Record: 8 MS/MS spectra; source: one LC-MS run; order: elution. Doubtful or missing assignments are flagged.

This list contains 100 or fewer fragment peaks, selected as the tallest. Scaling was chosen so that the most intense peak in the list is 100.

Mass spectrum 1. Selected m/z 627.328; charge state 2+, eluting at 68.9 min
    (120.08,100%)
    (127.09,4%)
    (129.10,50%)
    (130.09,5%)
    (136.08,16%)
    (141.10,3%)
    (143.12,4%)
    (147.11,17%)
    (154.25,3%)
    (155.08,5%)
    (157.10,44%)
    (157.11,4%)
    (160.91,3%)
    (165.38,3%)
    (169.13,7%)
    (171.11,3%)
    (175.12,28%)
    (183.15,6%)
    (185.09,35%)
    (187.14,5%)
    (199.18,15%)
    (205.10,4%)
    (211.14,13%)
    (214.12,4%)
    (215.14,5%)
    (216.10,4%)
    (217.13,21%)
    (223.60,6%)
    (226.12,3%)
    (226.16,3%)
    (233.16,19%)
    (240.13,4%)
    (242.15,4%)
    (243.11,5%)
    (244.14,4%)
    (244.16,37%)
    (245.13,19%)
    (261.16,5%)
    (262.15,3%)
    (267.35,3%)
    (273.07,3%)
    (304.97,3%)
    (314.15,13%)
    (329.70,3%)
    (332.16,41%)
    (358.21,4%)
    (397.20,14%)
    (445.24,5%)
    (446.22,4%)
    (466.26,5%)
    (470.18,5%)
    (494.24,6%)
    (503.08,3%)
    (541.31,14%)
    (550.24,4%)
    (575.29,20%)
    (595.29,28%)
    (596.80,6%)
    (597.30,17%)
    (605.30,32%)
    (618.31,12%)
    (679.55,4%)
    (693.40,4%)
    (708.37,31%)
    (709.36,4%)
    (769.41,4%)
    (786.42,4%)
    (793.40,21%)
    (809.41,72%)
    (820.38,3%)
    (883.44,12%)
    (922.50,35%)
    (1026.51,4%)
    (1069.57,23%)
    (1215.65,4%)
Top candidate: SPFLTITSMTR (firm)
Chemical formula: C55H92N14O17S; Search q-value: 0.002; Protein: Dolichyl-diphosphooligosaccharide--protein glycosyltransferase subunit 1 (Rpn1, Q91YQ5); Protein's organism: Mus musculus; Neutral mass: 1252.641 Da; Stretches of unproven order: S1-P2, S8-T10
Peak annotations: imm F (120.08); a2 (157.10); y1-H2O (157.11); y1 (175.12); b2 (185.09); internal LT-CO (187.14); internal LT (215.14); internal PF-CO (217.13); internal FL-CO (233.16); internal PF (245.13); internal FL (261.16); b3-H2O (314.15); b3 (332.16); internal PFL (358.21); b4 (445.24); y4 (494.24); y5 (595.29); y6 (708.37); y7 (809.41); y8 (922.50); y9 (1069.57)

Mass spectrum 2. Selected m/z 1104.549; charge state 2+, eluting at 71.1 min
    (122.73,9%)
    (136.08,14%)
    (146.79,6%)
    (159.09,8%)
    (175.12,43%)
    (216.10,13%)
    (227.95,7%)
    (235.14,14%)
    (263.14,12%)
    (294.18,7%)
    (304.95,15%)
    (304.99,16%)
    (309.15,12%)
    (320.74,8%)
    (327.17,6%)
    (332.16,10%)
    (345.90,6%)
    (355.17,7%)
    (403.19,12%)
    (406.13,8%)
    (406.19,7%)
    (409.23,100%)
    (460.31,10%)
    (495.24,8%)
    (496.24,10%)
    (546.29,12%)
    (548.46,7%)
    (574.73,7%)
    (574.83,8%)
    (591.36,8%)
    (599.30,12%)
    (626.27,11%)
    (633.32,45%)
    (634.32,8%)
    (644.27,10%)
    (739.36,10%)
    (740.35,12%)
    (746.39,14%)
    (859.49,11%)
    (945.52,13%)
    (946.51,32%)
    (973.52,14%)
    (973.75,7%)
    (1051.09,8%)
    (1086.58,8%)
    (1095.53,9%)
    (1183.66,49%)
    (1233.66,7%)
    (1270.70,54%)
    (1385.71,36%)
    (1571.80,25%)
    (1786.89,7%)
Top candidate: VYSASQWDSPLNLISHPHR selected as M+1 (firm)
Chemical formula: C99H147N29O29; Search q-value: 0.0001; Protein: DNA damage-binding protein 2 (Ddb2, Q99J79); Protein's organism: Mus musculus; Neutral mass: 2207.083 Da (M+1 peak); Stretches of unproven order: V1-Y2, S3-A4, S5-Q6, P10-L11, P17-H18
Peak annotations: imm Y (136.08); imm W (159.09); y1 (175.12); internal SQ (216.10); a2 (235.14); b2 (263.14); b3-H2O (332.16); b4-H2O (403.19); y3 (409.23); y4 (546.29); y5 (633.32); y6 (746.39); y7 (859.49); y8 (973.52); precursor-NH3++ (1095.53); y10 (1183.66); y11 (1270.70); y12 (1385.71); y13 (1571.80); y15 (1786.89)

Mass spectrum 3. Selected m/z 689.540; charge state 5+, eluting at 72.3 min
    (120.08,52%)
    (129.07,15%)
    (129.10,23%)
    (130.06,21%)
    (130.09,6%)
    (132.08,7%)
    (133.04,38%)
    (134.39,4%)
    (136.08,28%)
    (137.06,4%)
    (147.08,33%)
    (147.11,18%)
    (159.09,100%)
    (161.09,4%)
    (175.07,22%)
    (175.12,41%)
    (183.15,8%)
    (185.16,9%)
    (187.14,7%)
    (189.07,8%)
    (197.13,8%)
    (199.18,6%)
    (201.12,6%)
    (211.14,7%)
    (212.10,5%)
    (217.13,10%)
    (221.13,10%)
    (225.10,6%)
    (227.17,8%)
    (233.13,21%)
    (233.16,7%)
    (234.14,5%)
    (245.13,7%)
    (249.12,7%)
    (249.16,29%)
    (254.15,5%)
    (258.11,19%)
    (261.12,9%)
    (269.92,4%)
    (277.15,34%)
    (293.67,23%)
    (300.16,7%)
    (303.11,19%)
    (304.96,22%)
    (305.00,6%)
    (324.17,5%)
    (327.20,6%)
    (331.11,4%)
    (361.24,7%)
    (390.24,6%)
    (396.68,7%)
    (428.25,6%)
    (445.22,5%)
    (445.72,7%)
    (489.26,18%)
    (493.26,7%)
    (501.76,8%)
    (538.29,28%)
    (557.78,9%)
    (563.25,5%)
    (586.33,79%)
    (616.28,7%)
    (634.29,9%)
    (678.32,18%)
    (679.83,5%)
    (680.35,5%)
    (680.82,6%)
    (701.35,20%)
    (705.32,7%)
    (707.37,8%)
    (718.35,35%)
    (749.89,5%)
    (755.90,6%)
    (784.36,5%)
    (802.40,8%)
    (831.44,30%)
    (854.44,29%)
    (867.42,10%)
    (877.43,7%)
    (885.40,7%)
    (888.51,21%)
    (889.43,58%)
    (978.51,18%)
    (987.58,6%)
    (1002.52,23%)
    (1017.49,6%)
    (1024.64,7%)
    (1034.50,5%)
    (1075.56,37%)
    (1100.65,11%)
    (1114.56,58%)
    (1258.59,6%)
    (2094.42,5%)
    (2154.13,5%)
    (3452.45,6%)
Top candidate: SSTFLSHSLSNQAGVHQSLVSSWLSTDPAKDR selected as M+1 (fair); or SSTFLSHSLSNQAGVHQ(deam)SLVSSWLSTDPAKDR (speculative)
A deamidated peptide is hard to tell from a heavier isotope of the unmodified one.
Protein: Nucleoporin Nup43 (Nup43, P59235); Protein's organism: Mus musculus; Neutral mass: 3442.664 Da (M+1 peak)
Peak annotations for the first candidate: imm F (120.08); a2 (147.08); imm W (159.09); b2 (175.07); y1 (175.12); b3-H2O (258.11); y5++ (293.67); internal QSLV (428.25); y8++ (445.22); y8++ isotope (445.72); y9++ (501.76); y5 (586.33); b13++ (680.82); y6 (701.35); y7 (802.40); y15++ (831.44); y8 (889.43); y9 (1002.52); y11-NH3 (1258.59)

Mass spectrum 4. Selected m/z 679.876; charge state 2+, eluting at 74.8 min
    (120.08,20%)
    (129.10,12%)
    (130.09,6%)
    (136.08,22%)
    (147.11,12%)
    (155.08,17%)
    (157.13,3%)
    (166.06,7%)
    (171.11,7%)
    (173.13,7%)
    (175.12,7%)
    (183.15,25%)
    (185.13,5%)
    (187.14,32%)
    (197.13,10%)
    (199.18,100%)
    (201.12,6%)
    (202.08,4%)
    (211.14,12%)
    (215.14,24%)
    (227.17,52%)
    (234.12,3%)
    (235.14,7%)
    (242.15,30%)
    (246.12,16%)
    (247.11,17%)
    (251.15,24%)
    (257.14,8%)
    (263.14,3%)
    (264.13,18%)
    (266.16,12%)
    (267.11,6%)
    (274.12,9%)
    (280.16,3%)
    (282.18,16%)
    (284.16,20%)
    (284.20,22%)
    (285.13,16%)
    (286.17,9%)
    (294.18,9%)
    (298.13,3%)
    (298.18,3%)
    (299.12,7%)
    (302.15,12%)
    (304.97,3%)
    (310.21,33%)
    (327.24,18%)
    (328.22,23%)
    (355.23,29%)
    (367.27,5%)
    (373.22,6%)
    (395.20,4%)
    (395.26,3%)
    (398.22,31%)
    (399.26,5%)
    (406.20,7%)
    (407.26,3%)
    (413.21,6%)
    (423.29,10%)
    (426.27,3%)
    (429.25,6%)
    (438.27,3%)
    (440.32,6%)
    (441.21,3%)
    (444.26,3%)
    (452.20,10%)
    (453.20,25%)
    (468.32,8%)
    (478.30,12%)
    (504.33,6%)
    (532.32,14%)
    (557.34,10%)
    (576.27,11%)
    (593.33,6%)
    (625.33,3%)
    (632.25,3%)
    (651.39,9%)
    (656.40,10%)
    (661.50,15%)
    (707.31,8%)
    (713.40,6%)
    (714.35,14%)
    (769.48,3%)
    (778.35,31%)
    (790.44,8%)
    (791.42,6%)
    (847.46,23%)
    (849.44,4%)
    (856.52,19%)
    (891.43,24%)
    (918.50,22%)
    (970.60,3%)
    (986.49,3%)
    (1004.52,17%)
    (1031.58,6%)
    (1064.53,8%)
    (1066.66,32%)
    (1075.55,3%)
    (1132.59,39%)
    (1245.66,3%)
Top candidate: ILGALIAMYEHK (firm)
Chemical formula: C63H103N15O16S; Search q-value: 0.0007; Protein: Glucose-6-phosphate isomerase (Gpi, P06745); Protein's organism: Mus musculus; Neutral mass: 1357.737 Da; Stretches of unproven order: E10-H11
Peak annotations: y1-H2O (129.10); y1-NH3 (130.09); imm Y (136.08); y1 (147.11); a2 (199.18); b2 (227.17); internal LGA (242.15); y2-H2O (266.16); a4 (327.24); b4 (355.23); y3-H2O (395.20); y3 (413.21); a5 (440.32); b5 (468.32); y4 (576.27); y5 (707.31); y6 (778.35); y7 (891.43); y8 (1004.52); y9 (1075.55); y11 (1245.66)

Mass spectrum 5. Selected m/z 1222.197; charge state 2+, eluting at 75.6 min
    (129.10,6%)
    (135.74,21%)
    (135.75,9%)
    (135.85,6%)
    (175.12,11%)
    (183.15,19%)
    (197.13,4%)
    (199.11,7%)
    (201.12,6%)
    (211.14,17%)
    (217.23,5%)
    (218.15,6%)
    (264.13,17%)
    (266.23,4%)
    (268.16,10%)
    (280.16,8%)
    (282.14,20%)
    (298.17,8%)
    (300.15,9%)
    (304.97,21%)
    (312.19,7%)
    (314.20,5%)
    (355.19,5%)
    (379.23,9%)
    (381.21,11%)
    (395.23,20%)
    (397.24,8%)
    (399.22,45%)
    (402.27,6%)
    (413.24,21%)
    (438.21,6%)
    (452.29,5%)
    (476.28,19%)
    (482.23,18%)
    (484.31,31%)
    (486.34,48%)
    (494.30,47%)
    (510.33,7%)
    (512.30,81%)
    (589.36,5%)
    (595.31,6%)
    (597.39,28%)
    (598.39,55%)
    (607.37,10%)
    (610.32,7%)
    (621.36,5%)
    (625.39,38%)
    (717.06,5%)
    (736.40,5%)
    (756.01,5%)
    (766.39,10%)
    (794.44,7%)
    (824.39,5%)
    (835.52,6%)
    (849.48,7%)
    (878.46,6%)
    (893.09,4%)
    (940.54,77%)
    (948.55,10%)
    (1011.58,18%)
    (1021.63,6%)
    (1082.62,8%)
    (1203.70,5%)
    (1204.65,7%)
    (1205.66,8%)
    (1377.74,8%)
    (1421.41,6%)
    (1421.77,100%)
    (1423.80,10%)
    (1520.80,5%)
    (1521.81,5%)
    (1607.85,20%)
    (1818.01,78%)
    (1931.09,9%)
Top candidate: LPTTVLPISVPNQAAPSSAPVAIAK selected as M+1 (firm)
Chemical formula: C111H188N28O33; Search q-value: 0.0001; Protein: YEATS domain-containing protein 2 (Yeats2, Q3TUF7); Protein's organism: Mus musculus; Neutral mass: 2442.379 Da (M+1 peak); Stretches of unproven order: L1-P2, P7-I8, S9-V10, P11-Q13, P16-A19, P20-V21, A22-I23, A24-K25
Peak annotations: y1-H2O (129.10); a2 (183.15); internal VP (197.13); internal PT (199.11); y2-NH3 (201.12); b2 (211.14); y2 (218.15); internal APV (268.16); internal PTT-H2O (282.14); internal PIS (298.17); internal PTT (300.15); b3 (312.19); y3-NH3 (314.20); internal SAPV (355.19); b4-H2O (395.23); internal PISV (397.24); internal PTTV (399.22); y4 (402.27); b4 (413.24); internal PVAIA (452.29); internal PNQAA (482.23); y5-NH3 (484.31); b5-H2O (494.30); b5 (512.30); a6 (597.39); y6 (598.39); b6 (625.39); b8 (835.52); y10 (940.54); y11 (1011.58); b10 (1021.63); y12 (1082.62); y15 (1421.77); y17 (1607.85); y19 (1818.01); y20 (1931.09)

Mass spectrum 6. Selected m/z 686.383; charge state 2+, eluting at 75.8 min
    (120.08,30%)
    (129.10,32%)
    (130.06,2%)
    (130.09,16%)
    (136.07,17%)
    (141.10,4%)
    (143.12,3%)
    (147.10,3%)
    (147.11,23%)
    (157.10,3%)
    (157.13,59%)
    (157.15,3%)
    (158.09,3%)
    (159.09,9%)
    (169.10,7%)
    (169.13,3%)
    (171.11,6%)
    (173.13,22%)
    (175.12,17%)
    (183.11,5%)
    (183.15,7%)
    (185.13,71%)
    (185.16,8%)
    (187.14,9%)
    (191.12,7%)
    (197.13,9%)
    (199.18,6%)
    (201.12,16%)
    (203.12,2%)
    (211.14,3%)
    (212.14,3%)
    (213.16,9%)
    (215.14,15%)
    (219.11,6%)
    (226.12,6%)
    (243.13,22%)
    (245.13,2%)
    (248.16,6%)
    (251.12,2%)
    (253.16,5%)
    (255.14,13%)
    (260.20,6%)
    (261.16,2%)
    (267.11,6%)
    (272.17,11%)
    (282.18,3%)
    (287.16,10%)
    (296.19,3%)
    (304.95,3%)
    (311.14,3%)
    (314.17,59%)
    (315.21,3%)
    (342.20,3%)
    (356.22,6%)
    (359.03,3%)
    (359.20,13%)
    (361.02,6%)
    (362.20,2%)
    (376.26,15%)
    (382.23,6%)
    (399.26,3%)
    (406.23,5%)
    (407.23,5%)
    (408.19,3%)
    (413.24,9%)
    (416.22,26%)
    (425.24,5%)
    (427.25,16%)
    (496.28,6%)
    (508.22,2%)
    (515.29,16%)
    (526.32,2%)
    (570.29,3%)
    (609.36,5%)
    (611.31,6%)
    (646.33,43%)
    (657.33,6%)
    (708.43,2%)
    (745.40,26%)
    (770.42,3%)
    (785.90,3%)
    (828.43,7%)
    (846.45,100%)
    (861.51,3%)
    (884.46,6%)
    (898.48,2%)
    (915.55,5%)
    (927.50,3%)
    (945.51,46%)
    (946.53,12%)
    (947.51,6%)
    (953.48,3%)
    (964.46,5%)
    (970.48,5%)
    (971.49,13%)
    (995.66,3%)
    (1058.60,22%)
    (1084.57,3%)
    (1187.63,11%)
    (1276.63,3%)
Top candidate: ALELVTVMVGSPR (firm)
Chemical formula: C60H106N16O18S; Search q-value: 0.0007; Protein: Galactokinase (Galk1, Q9R0N0); Protein's organism: Mus musculus; Neutral mass: 1370.751 Da; Stretches of unproven order: A1-L2
Peak annotations: internal VG-CO (129.10); internal VG (157.10); a2 (157.13); y1-NH3 (158.09); internal VT-CO (173.13); y1 (175.12); internal VT-H2O (183.11); b2 (185.13); internal LV-CO (185.16); internal VT (201.12); internal LV (213.16); internal LE-CO (215.14); internal LE (243.13); y2-NH3 (255.14); y2 (272.17); b3 (314.17); internal LEL (356.22); y3 (359.20); a4 (399.26); y4 (416.22); b4 (427.25); y5 (515.29); b5 (526.32); b6-H2O (609.36); y6 (646.33); b7-H2O (708.43); y7 (745.40); y8-H2O (828.43); y8 (846.45); y9-H2O (927.50); y9 (945.51); y10 (1058.60); y11 (1187.63)

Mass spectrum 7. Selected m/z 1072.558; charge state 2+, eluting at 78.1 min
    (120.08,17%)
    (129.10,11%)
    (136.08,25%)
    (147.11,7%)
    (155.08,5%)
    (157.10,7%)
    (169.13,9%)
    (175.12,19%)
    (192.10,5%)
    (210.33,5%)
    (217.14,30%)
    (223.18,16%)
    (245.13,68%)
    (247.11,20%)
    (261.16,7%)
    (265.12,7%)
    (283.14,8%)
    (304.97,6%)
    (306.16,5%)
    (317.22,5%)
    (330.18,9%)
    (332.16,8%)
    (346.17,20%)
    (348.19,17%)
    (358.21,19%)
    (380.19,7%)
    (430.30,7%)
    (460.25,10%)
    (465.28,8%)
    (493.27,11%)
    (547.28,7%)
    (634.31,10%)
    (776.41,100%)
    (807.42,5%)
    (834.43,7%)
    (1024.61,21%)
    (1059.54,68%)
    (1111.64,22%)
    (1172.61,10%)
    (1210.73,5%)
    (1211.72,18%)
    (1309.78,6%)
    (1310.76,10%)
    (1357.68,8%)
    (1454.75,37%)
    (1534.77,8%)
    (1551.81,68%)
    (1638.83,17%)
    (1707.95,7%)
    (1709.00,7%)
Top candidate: LMLFSPPGQLPQSLSSPSTR selected as M+1 (firm)
Chemical formula: C95H155N25O29S; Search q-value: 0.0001; Protein: Hamartin (Tsc1, Q9EP53); Protein's organism: Mus musculus; Neutral mass: 2143.101 Da (M+1 peak); Stretches of unproven order: L1-M2, P7-L10, P11-Q12, S13-L14, P17-T19
Peak annotations: imm F (120.08); internal PG (155.08); y1 (175.12); a2 (217.14); b2 (245.13); internal LF (261.16); internal PGQ (283.14); internal FSP (332.16); y3-NH3 (346.17); b3 (358.21); internal PPGQ (380.19); y4 (460.25); internal PPGQL (493.27); y5 (547.28); y6 (634.31); y15++ (776.41); y8 (834.43); y10 (1059.54); y14 (1454.75); y15-NH3 (1534.77); y15 (1551.81); y16 (1638.83)

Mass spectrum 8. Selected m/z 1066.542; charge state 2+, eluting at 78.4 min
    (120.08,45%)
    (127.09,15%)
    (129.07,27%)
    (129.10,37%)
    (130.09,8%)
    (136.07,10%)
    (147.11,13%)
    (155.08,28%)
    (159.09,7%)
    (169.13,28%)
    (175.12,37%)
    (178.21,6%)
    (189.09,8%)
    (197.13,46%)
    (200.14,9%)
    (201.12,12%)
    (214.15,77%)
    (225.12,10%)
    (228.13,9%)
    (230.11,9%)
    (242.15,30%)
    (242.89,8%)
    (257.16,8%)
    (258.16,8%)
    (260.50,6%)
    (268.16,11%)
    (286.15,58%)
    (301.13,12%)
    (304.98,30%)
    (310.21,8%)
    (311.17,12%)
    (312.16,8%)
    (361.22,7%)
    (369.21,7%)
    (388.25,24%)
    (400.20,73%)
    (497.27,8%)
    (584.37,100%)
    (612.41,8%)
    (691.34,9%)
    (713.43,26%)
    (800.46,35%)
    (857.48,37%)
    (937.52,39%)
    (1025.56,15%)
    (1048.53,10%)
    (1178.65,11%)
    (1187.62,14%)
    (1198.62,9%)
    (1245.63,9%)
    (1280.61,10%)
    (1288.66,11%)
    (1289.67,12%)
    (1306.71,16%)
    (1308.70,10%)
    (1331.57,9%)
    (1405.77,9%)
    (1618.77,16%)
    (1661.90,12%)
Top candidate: VWNISDQTC(cam)AVSWPVLQK selected as M+1 (good)
Chemical formula: C96H147N25O28S; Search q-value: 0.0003; Protein: WD repeat and HMG-box DNA-binding protein 1 (Wdhd1, P59328); Protein's organism: Mus musculus; Neutral mass: 2131.069 Da (M+1 peak); Stretches of unproven order: V1-W2, S5-Q7, C9-V11, S12-W13, P14-V15, L16-Q17
Peak annotations: y1-H2O (129.10); y1-NH3 (130.09); y1 (147.11); imm W (159.09); y2-H2O (257.16); a2 (258.16); b2 (286.15); internal PVL (310.21); y3 (388.25); b3 (400.20); y5 (584.37); y7 (857.48); y10 (1187.62); y11 (1288.66); y11 isotope (1289.67); y14 (1618.77)

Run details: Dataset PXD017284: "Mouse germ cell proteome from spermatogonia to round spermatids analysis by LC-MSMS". organism=Mus musculus. Experimental condition: material: male germ cells; fraction: fraction 5. The proteins were cleaved with trypsin. Fragmentation: HCD; instrument: Q Exactive HF.